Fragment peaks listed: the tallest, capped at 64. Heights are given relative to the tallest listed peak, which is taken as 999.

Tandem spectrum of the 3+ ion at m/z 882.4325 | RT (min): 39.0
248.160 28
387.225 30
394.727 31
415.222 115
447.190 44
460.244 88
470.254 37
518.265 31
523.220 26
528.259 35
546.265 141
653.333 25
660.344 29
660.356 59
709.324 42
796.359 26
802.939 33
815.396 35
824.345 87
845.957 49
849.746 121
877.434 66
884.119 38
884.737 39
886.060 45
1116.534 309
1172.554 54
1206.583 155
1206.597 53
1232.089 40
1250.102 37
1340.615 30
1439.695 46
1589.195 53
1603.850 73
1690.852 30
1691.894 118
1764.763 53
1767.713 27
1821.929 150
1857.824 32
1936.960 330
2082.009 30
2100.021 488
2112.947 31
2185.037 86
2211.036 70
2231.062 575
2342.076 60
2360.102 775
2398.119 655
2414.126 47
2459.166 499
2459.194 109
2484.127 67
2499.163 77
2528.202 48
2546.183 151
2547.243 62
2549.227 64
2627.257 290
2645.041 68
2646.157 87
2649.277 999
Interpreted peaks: 248.16 is y2; 387.23 is a4; 394.73 is y7++; 415.22 is b4; 447.19 is int(SVEM); 460.24 is y4; 518.27 is a5; 523.22 is int(VEMY); 546.27 is b5; 653.33 is y12++; 660.36 is y6; 709.32 is b6; 796.36 is a7; 824.35 is b7; 845.96 is y16++; 1206.58 is y11; 1250.10 is b23++; 1340.62 is b12; 1439.70 is b13; 1603.85 is y15; 1821.93 is y17; 1857.82 is b17; 1936.96 is y18; 2082.01 is b19-NH3; 2100.02 is y19; 2231.06 is y20; 2342.08 is y21-H2O; 2360.10 is y21; 2398.12 is b22; 2459.17 is y22; 2499.16 is b23; 2528.20 is y23-H2O; 2546.18 is y23
Likeliest peptide: VSVEMYDMSGKLVSSEDKISPDTK
Assignment confidence: confident
Other candidates: -
Mods: none; Precursor mass error: +5.5 ppm; Bond coverage: 16 of 23; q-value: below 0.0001

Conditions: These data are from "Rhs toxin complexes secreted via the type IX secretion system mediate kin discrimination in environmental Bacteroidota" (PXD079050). Species of origin: Chryseobacterium nematophagum. The proteins underwent trypsin digestion. Instrument = timsTOF HT.